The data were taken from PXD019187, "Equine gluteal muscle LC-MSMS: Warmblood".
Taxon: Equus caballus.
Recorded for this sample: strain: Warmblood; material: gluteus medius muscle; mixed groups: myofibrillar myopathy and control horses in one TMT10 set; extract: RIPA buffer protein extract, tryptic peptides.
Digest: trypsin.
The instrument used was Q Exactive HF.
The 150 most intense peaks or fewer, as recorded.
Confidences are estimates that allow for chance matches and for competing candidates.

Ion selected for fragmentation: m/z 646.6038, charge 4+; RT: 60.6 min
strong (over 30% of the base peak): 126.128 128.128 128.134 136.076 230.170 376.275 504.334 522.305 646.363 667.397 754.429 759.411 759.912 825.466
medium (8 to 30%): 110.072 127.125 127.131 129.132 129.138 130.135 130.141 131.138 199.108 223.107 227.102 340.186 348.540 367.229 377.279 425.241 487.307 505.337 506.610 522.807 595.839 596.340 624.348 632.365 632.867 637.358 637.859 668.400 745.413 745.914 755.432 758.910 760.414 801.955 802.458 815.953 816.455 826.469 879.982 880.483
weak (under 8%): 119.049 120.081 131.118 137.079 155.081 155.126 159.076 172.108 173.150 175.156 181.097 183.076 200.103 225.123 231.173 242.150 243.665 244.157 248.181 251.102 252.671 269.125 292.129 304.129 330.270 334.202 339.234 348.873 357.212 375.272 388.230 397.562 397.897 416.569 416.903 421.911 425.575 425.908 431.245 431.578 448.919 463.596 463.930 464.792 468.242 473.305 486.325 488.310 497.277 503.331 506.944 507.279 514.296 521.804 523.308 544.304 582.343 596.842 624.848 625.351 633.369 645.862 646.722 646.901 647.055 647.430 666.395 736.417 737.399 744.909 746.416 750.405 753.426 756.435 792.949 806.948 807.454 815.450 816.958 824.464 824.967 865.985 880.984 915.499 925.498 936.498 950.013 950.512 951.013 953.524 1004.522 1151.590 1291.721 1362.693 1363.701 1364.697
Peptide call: (+229.16)-HFGK(+229.16)DFTPELQASYQK(+229.16), probability 0.99
PTMs: a TMT 6/10/11-plex tag on the N-terminus, a TMT 6/10/11-plex tag on K4 and a TMT 6/10/11-plex tag on K16 | Chemical formula: C111[13C]12H186N25[15N]3O32 | Mass error: -9.3 ppm | Bond coverage: 14 of 15 | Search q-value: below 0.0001 | Organism: Equus caballus | Residues the ladder does not order: G3-K4
Matched peaks:
376.275  y1
504.334  y2
252.671  y2 2+
667.397  y3
334.202  y3 2+
754.429  y4
825.466  y5
953.524  y6
367.229  b1
514.296  b2
464.792  b4 2+
522.305  b5 2+
348.540  b5 3+
595.839  b6 2+
397.562  b6 3+
1291.721  b7
431.245  b7 3+
463.596  b8 3+
759.411  b9 2+
506.610  b9 3+
815.953  b10 2+
544.304  b10 3+
879.982  b11 2+
915.499  b12 2+
486.325  y2-H2O
487.307  y2-NH3
244.157  y2-NH3 2+
736.417  y4-H2O
737.399  y4-NH3
807.454  y5-H2O
936.498  y6-NH3
637.358  b7-H2O 2+
750.405  b9-H2O 2+
806.948  b10-H2O 2+
950.013  b13-H2O 2+
339.234  a1
159.076  int. AS
172.108  int. QA-CO
181.097  int. TP-H2O
199.108  int. TP
200.103  int. QA
223.107  int. SY-CO
227.102  int. PE
242.150  int. LQ
251.102  int. SY
292.129  int. YQ
340.186  int. PEL
468.242  int. PELQ
110.072  H immonium
120.081  F immonium
136.076  Y immonium
230.170  tag ion
126.128  reporter ion
127.125  reporter ion
127.131  reporter ion
128.128  reporter ion
128.134  reporter ion
129.132  reporter ion
129.138  reporter ion
130.135  reporter ion
130.141  reporter ion
131.138  reporter ion
137.079  Y immonium isotope
231.173  tag ion isotope
348.873  b5 3+ isotope
377.279  y1 isotope
397.897  b6 3+ isotope
431.578  b7 3+ isotope
463.930  b8 3+ isotope
488.310  y2-NH3 isotope
505.337  y2 isotope
506.944  b9 3+ isotope
507.279  b9 3+ 2nd isotope
522.807  b5 2+ isotope
523.308  b5 2+ 2nd isotope
596.340  b6 2+ isotope
596.842  b6 2+ 2nd isotope
637.859  b7-H2O 2+ isotope
668.400  y3 isotope
755.432  y4 isotope
756.435  y4 2nd isotope
759.912  b9 2+ isotope
760.414  b9 2+ 2nd isotope
816.455  b10 2+ isotope
816.958  b10 2+ 2nd isotope
826.469  y5 isotope
880.483  b11 2+ isotope
880.984  b11 2+ 2nd isotope
950.512  b13-H2O 2+ isotope
951.013  b13-H2O 2+ 2nd isotope